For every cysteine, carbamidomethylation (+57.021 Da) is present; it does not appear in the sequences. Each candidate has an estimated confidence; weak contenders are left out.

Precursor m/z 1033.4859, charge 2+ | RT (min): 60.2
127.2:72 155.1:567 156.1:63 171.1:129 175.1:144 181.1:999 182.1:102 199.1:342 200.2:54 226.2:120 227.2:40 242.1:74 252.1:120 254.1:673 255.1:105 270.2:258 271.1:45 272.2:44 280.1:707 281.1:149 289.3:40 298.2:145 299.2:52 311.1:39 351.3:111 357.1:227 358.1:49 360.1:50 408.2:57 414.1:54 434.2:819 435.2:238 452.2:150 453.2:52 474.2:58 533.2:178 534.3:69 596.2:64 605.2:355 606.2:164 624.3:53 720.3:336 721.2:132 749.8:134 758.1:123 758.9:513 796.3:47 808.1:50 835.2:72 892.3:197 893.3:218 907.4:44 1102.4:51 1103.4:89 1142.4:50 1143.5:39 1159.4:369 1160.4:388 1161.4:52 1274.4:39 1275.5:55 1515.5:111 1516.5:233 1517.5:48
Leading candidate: (+26.02)-AGVPTVPGSDGPLGDDMNANR
Estimated confidence: 0.90
Modifications: an acetaldehyde adduct on the N-terminus
Calculated monoisotopic mass: 2064.9535 Da
Mass error: +1.8 ppm
Bonds covered: 16 of 20
Ions assigned: b5-H2O 434.2; b3 254.1; b2 155.1; y11 1159.4; y5 605.2; y6 720.3; b5-H2O iso1 435.2; y8 892.3; b6-H2O 533.2; y5 iso1 606.2; b5 452.2; y1 175.1; y6 iso1 721.2; y15^2 758.1; a3 226.2; b4 351.3; y15 1515.5; y7 835.2; a2 127.2; b6-H2O iso1 534.3; y4 474.2; b5 iso1 453.2; y10 1102.4; y16^2 808.1; y3 360.1; y11-NH3 1142.4; b10 907.4; y2 289.3; y12 1274.4; y11-NH3 iso1 1143.5

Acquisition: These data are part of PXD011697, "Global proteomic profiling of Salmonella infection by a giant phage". The sample originates from Salmonella phage SPN3US. The sample: material: cells; medium: M9CA medium with glucose. The digesting enzyme was trypsin. Which instrument? Orbitrap Fusion Lumos. Low-resolution MS/MS; allow 0.5 m/z on fragment masses.